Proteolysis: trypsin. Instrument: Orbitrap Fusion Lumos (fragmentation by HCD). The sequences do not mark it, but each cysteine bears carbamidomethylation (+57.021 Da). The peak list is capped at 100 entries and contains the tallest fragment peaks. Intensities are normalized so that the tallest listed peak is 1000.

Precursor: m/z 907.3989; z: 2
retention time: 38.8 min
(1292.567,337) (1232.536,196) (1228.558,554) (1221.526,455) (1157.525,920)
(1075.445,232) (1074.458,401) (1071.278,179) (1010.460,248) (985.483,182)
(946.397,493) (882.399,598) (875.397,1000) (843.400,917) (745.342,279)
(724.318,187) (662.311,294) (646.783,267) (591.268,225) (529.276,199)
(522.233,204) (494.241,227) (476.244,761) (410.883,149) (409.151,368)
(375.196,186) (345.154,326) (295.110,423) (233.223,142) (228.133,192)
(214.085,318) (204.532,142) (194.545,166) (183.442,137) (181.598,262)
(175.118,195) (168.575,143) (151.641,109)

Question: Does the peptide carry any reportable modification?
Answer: Yes. On the peptide: oxidation on M2 and oxidation on M9.

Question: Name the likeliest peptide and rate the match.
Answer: FM[Oxidation]NLAFQHM[Oxidation]ADTAER (99%)

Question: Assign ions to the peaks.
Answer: 175.118 [y1], 295.110 [b2], 345.154 [b3-CH4SO], 375.196 [y3], 409.151 [b3], 476.244 [y4], 494.241 [a4], 522.233 [b4], 529.276 [b5-CH4SO], 591.268 [y5], 646.783 [y11^2+], 662.311 [y6], 745.342 [y7-CH4SO], 875.397 [precursor-CH4SO^2+], 882.399 [y8-CH4SO], 946.397 [y8], 1010.460 [y9-CH4SO], 1074.458 [y9], 1157.525 [y10-CH4SO], 1221.526 [y10], 1228.558 [y11-CH4SO], 1292.567 [y11]

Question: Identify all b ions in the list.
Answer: b2, b3 and b4.

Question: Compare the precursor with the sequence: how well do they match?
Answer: Theory gives m/z 907.4034; the error is then -5.0 ppm.

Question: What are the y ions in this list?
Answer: y1, y3, y4, y5, y6, y8, y9, y10 and y11.

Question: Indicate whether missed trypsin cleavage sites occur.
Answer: Zero.